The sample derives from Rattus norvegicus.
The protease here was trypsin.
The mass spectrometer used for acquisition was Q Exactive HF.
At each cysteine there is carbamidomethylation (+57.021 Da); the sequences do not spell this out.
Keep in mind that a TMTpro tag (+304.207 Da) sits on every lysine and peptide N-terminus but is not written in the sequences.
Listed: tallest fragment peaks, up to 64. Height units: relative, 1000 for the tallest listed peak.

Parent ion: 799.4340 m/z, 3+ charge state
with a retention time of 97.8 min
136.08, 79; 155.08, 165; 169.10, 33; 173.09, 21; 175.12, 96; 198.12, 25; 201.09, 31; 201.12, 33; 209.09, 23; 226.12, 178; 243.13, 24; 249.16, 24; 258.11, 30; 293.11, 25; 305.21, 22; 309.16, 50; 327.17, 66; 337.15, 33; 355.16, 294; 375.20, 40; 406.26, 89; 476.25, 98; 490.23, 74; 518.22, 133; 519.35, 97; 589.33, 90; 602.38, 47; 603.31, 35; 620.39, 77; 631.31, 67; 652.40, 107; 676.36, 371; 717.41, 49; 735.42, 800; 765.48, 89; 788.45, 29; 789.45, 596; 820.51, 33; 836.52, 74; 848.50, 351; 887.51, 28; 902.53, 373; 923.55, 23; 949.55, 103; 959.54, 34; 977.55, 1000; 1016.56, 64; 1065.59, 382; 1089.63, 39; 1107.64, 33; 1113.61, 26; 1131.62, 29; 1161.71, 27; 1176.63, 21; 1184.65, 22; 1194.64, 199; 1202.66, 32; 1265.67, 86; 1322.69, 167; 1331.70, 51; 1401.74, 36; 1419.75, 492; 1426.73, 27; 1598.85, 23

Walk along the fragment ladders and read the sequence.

In neutral form, the 3+ precursor at m/z 799.4340 has a mass of 2395.280 Da.

y ions read from the C-terminal end; the starting point is water plus a proton (19.018):
y1 175.12: +156.10 = R
y3 375.20: +200.08 = tentatively A + E, order unknown
y4 476.25: +101.05 = T
y5 589.33: +113.08 = L/I
y6 676.36: +87.03 = S
y7 789.45: +113.09 = L/I
y8 902.53: +113.08 = L/I
y9 1065.59: +163.06 = Y
y10 1194.64: +129.05 = E
y11 1265.67: +71.03 = A
y12 1322.69: +57.02 = G
y13 1419.75: +97.06 = P
Last y ion to whole peptide (MH+): 976.54 = residues left unassigned

Reading from the N-terminal end, the b series starts at a proton (1.007):
b1 406.26: +405.25 = T with the terminal +304.21
b2 519.35: +113.09 = L/I
b3 620.39: +101.04 = T
b4 735.42: +115.03 = D
b5 848.50: +113.08 = L/I
b6 977.55: +129.05 = E
b8 1131.62: +154.07 = tentatively G + P, order unknown
b9 1202.66: +71.04 = A
b10 1331.70: +129.04 = E

Combined: TLTDLEPGAEYLLSLT(200.08 Da)R. These steps give only the mass of each gap. I and L are not distinguished.

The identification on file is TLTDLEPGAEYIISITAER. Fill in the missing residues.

AE weighs 200.080, for the gap of 200.08.
Calculated mass 2395.281 Da; observed 2395.280 Da.

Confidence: confident, 99%
Peak labels: 175.12 y1; 375.20 y3; 476.25 y4; 589.33 y5; 676.36 y6; 789.45 y7; 902.53 y8; 1065.59 y9; 1194.64 y10; 1265.67 y11; 1322.69 y12; 1419.75 y13; 406.26 b1; 519.35 b2; 620.39 b3; 735.42 b4; 848.50 b5; 977.55 b6; 1131.62 b8; 1202.66 b9; 1331.70 b10; 1176.63 y10-H2O; 1401.74 y13-H2O; 602.38 b3-H2O; 717.41 b4-H2O; 959.54 b6-H2O; 1113.61 b8-H2O; 1184.65 b9-H2O; 820.51 a5; 949.55 a6; 155.08 PG internal; 173.09 TA internal; 201.09 AE internal; 201.12 IS internal; 226.12 PGA internal; 243.13 LE internal; 258.11 GAE internal; 293.11 EY internal; 355.16 EPGA internal; 518.22 PGAEY internal; 631.31 PGAEYI internal; 136.08 imm Y; 305.21 whole tag